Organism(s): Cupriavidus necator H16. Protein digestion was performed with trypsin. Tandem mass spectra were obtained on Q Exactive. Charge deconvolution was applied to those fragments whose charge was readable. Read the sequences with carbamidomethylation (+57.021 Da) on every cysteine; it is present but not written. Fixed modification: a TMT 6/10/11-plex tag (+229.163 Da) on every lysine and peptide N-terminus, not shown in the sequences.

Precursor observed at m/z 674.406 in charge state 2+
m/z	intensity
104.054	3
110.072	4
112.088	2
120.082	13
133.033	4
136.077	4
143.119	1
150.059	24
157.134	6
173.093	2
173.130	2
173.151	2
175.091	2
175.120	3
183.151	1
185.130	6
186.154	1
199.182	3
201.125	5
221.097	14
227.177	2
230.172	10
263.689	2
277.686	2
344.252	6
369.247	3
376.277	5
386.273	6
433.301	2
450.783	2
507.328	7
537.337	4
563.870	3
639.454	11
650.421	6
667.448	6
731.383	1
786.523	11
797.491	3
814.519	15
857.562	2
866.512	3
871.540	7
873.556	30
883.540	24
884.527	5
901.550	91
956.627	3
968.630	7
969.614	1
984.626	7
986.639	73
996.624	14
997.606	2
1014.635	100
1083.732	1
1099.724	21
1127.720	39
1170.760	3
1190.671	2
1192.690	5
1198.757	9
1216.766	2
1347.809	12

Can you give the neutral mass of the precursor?
The neutral mass is 1346.797 Da, from (m/z − 1.00728) × 2.

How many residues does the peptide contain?
Peptide length = 10 residues.

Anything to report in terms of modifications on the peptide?
No modification to report.

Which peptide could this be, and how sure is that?
RPAIFSLLAM (prob. 99%)

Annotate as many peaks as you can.
b7 1014.635, b6 901.550, a7 986.639, b8 1127.720, a6 873.556, b6-18 883.540, y1 150.059, a8 1099.724, b5 814.519, y2 221.097, b7-18 996.624, F immonium 120.082, precursor 1347.809, a5 786.523, a4 639.454, tag ion 230.172, b9 1198.757, b1 386.273, b4-17 650.421, int. AI 185.130, int. AI-28 157.134, b4 667.448, b6-17 884.527, int. SL 201.125, b3-17 537.337, a9 1170.760, M immonium 104.054, int. LL-28 199.182, b5-17 797.491, b7-17 997.606, int. SL-28 173.130, int. LL 227.177, R-17 immonium 112.088

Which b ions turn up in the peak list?
b1, b4, b5, b6, b7, b8 and b9.

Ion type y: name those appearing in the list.
y1 and y2.